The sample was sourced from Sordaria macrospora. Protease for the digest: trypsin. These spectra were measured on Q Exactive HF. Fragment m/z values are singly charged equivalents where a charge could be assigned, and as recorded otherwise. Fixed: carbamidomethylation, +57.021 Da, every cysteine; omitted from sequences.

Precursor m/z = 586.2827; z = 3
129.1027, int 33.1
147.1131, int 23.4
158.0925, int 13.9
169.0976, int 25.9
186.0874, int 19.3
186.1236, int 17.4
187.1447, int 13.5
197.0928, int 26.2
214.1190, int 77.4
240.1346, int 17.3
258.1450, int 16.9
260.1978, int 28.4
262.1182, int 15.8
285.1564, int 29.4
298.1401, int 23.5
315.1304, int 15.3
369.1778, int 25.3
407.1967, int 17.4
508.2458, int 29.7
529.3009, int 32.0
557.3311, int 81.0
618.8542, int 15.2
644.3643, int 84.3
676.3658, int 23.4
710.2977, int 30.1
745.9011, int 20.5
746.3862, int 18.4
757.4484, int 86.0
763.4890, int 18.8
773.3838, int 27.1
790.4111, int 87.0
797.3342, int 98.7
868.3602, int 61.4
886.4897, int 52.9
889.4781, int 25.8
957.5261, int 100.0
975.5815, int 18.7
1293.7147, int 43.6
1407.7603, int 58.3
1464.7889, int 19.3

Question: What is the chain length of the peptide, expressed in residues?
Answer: It has 16 residues.

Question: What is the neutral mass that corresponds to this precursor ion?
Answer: 1755.826 Da, from (m/z − 1.00728) × 3.

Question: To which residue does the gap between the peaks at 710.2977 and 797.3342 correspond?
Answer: The step is 87.0365; serine (S) has residue mass 87.0320 and matches it.

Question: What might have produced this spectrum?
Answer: {"KTGIEFNVASSDTMEK": "99%"}

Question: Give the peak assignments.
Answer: 129.1027 = y1-H2O, 147.1131 = y1, 258.1450 = y2-H2O, 285.1564 = int. NVA, 407.1967 = y3, 508.2458 = y4, 529.3009 = b5, 676.3658 = b6, 710.2977 = y6, 773.3838 = b7-NH3, 790.4111 = b7, 797.3342 = y7, 889.4781 = b8

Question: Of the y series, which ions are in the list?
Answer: y1, y3, y4, y6 and y7.

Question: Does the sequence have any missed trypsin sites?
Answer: The chain stayed uncut after K1, which makes 1.

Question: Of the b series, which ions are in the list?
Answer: b5, b6, b7 and b8.